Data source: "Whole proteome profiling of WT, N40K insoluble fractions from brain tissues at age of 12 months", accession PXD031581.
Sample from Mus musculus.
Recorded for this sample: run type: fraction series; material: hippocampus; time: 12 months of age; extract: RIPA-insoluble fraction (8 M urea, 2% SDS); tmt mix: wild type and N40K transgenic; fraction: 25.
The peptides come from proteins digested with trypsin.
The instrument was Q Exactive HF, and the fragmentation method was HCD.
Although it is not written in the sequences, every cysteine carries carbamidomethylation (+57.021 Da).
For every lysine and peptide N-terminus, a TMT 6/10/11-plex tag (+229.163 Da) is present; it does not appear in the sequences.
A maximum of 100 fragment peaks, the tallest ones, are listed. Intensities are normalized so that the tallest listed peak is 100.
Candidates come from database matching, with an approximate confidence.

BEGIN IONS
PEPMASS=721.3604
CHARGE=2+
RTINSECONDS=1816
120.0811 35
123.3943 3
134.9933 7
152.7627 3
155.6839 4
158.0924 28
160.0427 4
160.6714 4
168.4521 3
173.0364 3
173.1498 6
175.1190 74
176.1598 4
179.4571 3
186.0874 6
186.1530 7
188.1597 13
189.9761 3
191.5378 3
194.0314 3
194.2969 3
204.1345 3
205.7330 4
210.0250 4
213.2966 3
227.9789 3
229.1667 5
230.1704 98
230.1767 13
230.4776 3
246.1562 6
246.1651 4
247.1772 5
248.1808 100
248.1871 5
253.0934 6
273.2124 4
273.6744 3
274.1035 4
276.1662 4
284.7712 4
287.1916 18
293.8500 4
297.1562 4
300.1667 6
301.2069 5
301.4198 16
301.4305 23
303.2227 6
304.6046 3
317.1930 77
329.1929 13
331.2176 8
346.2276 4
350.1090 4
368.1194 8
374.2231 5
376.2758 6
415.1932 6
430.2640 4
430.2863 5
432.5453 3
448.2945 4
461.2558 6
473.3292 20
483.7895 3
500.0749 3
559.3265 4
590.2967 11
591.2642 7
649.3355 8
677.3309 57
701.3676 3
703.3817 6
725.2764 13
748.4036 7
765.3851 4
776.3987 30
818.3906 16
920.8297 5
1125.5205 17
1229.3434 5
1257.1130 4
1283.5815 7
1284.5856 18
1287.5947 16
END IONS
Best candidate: GSSSEVFSDAAR [99%]
Calculated mass: 1440.7048 Da; Intensity explained: 49%; Species: Mus musculus; Observed mass: 1440.706 Da; Order not shown by the fragments: S4-E5, F7-D9
Fragment annotation: 120.0811 = immonium F, 158.0924 = y1-NH3, 175.1190 = y1, 230.1704 = intact tag, 246.1562 = y2, 274.1035 = int(SDA), 287.1916 = b1, 300.1667 = y3-NH3, 317.1930 = y3, 346.2276 = a2, 374.2231 = b2, 415.1932 = y4-NH3, 461.2558 = b3, 649.3355 = a5, 677.3309 = b5, 748.4036 = a6, 765.3851 = y7, 776.3987 = b6, 1125.5205 = b9